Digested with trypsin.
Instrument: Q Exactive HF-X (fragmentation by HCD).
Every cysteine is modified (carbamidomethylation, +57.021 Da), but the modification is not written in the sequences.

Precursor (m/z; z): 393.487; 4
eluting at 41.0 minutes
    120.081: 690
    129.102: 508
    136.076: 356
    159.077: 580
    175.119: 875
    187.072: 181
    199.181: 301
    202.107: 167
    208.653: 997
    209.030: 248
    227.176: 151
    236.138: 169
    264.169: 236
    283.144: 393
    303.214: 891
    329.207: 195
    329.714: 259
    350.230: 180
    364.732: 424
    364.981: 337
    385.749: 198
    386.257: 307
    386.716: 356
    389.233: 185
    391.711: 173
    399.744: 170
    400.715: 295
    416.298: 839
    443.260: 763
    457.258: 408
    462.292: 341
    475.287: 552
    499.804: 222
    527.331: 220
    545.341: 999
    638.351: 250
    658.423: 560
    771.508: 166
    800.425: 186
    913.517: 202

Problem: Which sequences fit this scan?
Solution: DAKRDTLLLELKR
Estimated probability: 99%

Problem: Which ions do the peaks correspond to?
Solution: 175.119 y1, 303.214 y2, 416.298 y3, 208.653 y3++, 545.341 y4, 658.423 y5, 329.714 y5++, 771.508 y6, 386.257 y6++, 462.292 y11+++, 364.732 y12++++, 187.072 b2, 236.138 b4++, 800.425 b7, 400.715 b7++, 913.517 b8, 457.258 b8++, 527.331 y4-H2O, 264.169 y4-H2O++, 391.711 b7-H2O++, 159.077 a2, 389.233 precursor-NH3++++, 199.181 int. LL-CO, 227.176 int. LL, 364.981 y12++++ iso1